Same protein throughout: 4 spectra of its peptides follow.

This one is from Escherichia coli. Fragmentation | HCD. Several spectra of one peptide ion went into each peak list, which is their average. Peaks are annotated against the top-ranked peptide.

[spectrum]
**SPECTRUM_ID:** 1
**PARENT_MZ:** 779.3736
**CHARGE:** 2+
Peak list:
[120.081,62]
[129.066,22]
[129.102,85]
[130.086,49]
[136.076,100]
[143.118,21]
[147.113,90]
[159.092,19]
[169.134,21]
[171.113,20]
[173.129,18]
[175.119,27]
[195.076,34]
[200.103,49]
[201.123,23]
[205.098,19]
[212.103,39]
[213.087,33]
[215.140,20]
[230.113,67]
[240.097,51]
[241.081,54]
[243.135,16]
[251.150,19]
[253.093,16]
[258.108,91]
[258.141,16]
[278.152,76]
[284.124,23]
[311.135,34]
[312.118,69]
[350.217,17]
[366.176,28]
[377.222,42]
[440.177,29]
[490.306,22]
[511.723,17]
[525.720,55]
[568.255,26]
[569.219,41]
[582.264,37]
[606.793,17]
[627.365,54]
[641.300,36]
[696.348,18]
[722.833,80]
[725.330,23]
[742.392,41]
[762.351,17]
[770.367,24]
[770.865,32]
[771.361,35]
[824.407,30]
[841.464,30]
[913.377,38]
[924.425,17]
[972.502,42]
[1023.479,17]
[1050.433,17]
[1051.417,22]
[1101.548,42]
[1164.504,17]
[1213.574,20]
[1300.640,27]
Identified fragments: 258.108: b2+ | 147.113: y1+ | 129.102: y1-H2O+ | 278.152: y2+ | 312.118: b3-NH3+ | 230.113: a2+ | 525.720: b9-H2O++ | 241.081: b2-NH3+ | 627.365: y5+ | 240.097: b2-H2O+ | 130.086: y1-NH3+ | 200.103: internal AQ | 972.502: y8+ | 377.222: y3+ | 1101.548: y9+ | 569.219: b5-NH3+ | 742.392: y6+ | 913.377: b8-H2O+ | 582.264: b10-H2O++ | 771.361: precursor-NH3++ iso1 | 311.135: b3-H2O+ | 770.865: precursor-NH3++ | 841.464: y7+ | 440.177: b4-NH3+ | 366.176: internal DHL | 1300.640: y11+ | 770.367: precursor-H2O++ | 490.306: y4+ | 1051.417: b9-NH3+ | 251.150: internal HL | 1050.433: b9-H2O+ | 606.793: y10-NH3++ | 1164.504: b10-NH3+ | 350.217: internal HLV | 253.093: internal DH
Putative peptide: QEAQEMVDHLVMK - almost certain

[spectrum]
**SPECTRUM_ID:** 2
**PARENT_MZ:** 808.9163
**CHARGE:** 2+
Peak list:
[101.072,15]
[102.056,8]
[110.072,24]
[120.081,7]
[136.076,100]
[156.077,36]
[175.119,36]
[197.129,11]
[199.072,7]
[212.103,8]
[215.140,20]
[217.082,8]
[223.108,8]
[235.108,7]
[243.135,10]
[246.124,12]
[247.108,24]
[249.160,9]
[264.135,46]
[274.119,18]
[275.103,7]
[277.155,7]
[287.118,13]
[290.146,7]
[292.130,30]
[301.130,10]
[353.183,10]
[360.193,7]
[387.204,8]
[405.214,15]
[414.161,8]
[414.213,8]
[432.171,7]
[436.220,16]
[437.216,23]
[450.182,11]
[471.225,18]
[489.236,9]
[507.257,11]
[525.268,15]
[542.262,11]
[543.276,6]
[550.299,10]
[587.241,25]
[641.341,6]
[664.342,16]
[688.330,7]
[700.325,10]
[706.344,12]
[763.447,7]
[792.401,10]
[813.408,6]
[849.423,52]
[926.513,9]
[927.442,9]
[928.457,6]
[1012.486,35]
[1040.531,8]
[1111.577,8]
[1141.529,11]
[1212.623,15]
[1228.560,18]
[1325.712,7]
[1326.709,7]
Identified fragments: 136.076: imm. Y | 264.135: a2+ | 156.077: y1+ | 292.130: b2+ | 587.241: y4+ | 110.072: imm. H | 215.140: internal IT | 274.119: b2-H2O+ | 101.072: a1+ | 405.214: b3+ | 1212.623: y10+ | 287.118: y2+ | 450.182: y3+ | 197.129: internal IT-H2O | 700.325: y5+ | 301.130: internal HY | 489.236: b4-NH3+ | 249.160: internal YI-CO | 387.204: b3-H2O+ | 1040.531: y8+ | 414.213: internal IHY | 1111.577: y9+ | 432.171: y3-H2O+ | 277.155: internal YI | 1326.709: y11+ iso1 | 275.103: b2-NH3+ | 1325.712: y11+ | 813.408: y6+
Putative peptide: QYITALNIIHYMH - almost certain

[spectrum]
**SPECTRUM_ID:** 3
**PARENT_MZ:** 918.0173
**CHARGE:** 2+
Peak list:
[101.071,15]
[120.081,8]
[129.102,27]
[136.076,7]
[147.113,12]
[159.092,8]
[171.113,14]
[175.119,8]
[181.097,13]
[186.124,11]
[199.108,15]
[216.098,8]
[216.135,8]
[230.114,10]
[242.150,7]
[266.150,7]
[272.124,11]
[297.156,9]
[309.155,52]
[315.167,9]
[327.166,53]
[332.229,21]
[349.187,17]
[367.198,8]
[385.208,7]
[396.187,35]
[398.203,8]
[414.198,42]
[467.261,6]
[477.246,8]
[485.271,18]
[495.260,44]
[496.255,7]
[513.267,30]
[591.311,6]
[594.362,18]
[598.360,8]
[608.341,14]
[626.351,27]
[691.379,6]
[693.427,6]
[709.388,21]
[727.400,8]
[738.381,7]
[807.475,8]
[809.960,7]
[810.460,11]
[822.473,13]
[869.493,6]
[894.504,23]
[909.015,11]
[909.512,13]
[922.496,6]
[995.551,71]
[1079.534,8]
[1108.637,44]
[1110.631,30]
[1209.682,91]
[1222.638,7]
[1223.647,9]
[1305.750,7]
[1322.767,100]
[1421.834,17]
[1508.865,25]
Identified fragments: 1322.767: y12+ | 1209.682: y11+ | 995.551: y9+ | 327.166: b3+ | 309.155: b3-H2O+ | 495.260: b5-H2O+ | 1108.637: y10+ | 414.198: b4+ | 396.187: b4-H2O+ | 513.267: b5+ | 129.102: y1-H2O+ | 626.351: b6+ | 1508.865: y14+ | 894.504: y8+ | 332.229: y3+ | 709.388: b7-H2O+ | 594.362: y5+ | 485.271: a5+ | 1421.834: y13+ | 349.187: internal YGK | 199.108: b2+ | 101.071: imm. Q | 171.113: a2+ | 608.341: b6-H2O+ | 909.512: precursor-NH3++ | 822.473: b8-H2O+ | 181.097: b2-H2O+ | 147.113: y1+ | 810.460: y15-NH3++ | 186.124: internal GK | 909.015: precursor-H2O++ | 230.114: internal TQ | 297.156: internal QSV-H2O | 315.167: internal QSV | 727.400: b7+ | 598.360: a6+ | 807.475: y7+ | 216.098: internal QS | 1305.750: y12-NH3+ | 809.960: y15-H2O++ | 496.255: b5-H2O+ iso1 | 136.076: imm. Y | 869.493: y16++ | 693.427: y6+
Putative peptide: PTQSVLTITSNVVYGKK - almost certain

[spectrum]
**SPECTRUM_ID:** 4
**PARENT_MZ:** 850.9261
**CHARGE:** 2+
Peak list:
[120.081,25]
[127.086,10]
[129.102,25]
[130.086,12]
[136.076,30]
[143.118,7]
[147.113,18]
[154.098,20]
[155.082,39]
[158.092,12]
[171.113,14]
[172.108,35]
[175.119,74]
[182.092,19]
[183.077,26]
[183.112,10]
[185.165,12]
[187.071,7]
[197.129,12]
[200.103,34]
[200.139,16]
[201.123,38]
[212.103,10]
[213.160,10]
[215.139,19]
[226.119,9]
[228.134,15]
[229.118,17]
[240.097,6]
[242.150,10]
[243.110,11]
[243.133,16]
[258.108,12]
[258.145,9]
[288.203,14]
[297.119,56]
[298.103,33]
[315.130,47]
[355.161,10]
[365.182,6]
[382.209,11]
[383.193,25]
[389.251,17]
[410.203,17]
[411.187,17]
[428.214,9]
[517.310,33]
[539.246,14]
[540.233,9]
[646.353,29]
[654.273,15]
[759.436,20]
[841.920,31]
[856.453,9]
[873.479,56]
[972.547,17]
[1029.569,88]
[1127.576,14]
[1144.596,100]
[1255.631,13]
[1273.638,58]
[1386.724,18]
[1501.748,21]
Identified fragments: 1144.596: y10+ | 1029.569: y9+ | 175.119: y1+ | 1273.638: y11+ | 297.119: b3-H2O+ | 873.479: y7+ | 315.130: b3+ | 201.123: internal DL-CO | 172.108: a2+ | 200.103: b2+ | 517.310: y4+ | 298.103: b3-NH3+ | 841.920: precursor-H2O++ | 646.353: y5+ | 183.077: b2-NH3+ | 1501.748: y13+ | 759.436: y6+ | 215.139: internal TI | 182.092: b2-H2O+ | 1386.724: y12+ | 389.251: y3+ | 229.118: internal DL | 411.187: b4-NH3+ | 972.547: y8+ | 410.203: b4-H2O+ | 243.133: internal LE | 200.139: internal NL-CO | 654.273: b6-H2O+ | 228.134: internal NL | 288.203: y2+ | 1127.576: y10-NH3+ | 539.246: b5-H2O+ | 1255.631: y11-H2O+ | 158.092: y1-NH3+ | 197.129: internal TI-H2O | 258.108: internal EQ | 856.453: y7-NH3+ | 428.214: b4+ | 540.233: b5-NH3+ | 187.071: internal AD | 240.097: internal EQ-H2O
Putative peptide: QADLEN[+0.9840]GVNLEQTIR - almost certain

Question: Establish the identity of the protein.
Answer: Formate acetyltransferase 1 (pflB, P09373).

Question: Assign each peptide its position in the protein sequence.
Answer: QADLENGVNLEQTIR (205-219), QEAQEMVDHLVMK (300-312), QYITALNIIHYMH (490-502), PTQSVLTITSNVVYGKK (600-616).

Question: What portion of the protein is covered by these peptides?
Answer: 58 of 760 residues covered (8%).